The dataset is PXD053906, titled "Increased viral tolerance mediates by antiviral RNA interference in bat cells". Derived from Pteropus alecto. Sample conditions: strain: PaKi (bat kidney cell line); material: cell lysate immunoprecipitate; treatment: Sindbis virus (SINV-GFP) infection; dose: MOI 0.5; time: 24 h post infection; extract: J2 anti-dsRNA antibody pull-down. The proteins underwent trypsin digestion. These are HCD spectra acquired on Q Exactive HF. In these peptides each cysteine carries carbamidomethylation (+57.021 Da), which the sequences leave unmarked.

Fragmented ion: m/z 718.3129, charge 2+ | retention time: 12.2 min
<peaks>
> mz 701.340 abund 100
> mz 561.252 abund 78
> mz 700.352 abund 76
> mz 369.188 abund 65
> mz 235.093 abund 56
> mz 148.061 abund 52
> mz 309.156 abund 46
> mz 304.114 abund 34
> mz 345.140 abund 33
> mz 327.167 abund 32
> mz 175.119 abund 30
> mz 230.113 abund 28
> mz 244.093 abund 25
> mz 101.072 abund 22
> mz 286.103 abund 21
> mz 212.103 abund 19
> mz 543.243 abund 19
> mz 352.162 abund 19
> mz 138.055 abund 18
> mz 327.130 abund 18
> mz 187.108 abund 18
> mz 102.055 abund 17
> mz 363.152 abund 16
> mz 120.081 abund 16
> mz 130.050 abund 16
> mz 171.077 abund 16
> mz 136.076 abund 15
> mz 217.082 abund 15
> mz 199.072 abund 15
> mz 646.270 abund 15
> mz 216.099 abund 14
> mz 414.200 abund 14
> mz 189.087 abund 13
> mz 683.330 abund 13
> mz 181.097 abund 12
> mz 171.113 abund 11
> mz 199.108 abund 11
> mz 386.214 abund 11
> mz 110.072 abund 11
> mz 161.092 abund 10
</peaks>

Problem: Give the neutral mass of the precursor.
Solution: Subtract 1.00728 from the m/z and multiply the result by 2: 1434.611 Da.

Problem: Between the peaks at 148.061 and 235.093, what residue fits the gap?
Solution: The observed gap, 87.032, agrees with the residue mass of serine (S), 87.032.

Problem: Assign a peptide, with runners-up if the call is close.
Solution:
1) TSDVNETQPTQSE | confident, 99%

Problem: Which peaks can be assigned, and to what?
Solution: 148.061 (y1 +E); 235.093 (y2 +S); 363.152 (y3 +Q); 561.252 (y5 +PT); 189.087 (b2 +TS); 304.114 (b3 +D); 646.270 (b6 +VNE); 130.050 (y1-H2O); 217.082 (y2-H2O); 345.140 (y3-H2O); 543.243 (y5-H2O); 171.077 (b2-H2O); 286.103 (b3-H2O); 161.092 (a2); 309.156 (internal TQP-H2O); 327.167 (internal TQP); 414.200 (internal PTQS); 101.072 (imm. Q); 102.055 (imm. E)

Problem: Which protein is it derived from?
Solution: Myosin-10 (PAL_GLEAN10010236, L5JXR9), residues 1992 to 2004.

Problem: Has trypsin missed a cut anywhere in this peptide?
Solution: Count: 0.

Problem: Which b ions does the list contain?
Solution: b2, b3 and b6.